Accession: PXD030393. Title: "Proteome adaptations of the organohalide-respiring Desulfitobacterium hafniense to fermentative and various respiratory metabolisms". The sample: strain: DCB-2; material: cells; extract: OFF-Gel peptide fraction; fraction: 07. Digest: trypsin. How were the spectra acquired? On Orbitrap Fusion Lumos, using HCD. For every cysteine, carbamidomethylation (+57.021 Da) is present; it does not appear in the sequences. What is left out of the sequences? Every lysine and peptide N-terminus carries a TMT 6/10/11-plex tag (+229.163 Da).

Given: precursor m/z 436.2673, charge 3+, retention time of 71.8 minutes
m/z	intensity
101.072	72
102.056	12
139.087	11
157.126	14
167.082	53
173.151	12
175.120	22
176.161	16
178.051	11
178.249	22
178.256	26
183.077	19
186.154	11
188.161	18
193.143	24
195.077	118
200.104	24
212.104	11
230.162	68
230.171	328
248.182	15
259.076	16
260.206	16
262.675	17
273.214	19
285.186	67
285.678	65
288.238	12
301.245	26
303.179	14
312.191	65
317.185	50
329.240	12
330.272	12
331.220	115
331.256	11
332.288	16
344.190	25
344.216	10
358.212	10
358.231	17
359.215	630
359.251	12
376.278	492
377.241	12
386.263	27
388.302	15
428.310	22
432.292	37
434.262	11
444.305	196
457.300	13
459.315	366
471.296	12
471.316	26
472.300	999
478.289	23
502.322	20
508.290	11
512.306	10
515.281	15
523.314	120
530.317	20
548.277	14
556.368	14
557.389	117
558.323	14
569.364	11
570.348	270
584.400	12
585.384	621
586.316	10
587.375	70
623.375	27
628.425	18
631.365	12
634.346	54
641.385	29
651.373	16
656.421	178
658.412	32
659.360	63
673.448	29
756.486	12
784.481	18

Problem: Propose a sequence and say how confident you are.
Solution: ELLAQM(ox)K
Conf.: secure

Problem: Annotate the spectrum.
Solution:
376.278  y1
523.314  y2
651.373  y3
359.215  b1
472.300  b2
585.384  b3
656.421  b4
784.481  b5
359.251  y1-NH3
459.315  y2-CH4SO
587.375  y3-CH4SO
634.346  y3-NH3
658.412  y4-CH4SO
331.220  a1
444.305  a2
557.389  a3
628.425  a4
756.486  a5
200.104  int. AQ
101.072  imm. Q
102.056  imm. E
230.171  tag ion

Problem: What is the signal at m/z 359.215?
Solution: The ion observed at m/z 359.215 is b1. It represents the first residue (E), charge 1+.

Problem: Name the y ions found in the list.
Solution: y1, y2 and y3.

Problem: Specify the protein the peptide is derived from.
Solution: Prokaryotic membrane lipoprotein lipid attachment site profile (Dhaf_4456, B8FVQ8), residues 108 to 114.

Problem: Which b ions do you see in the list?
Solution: b1, b2, b3, b4 and b5.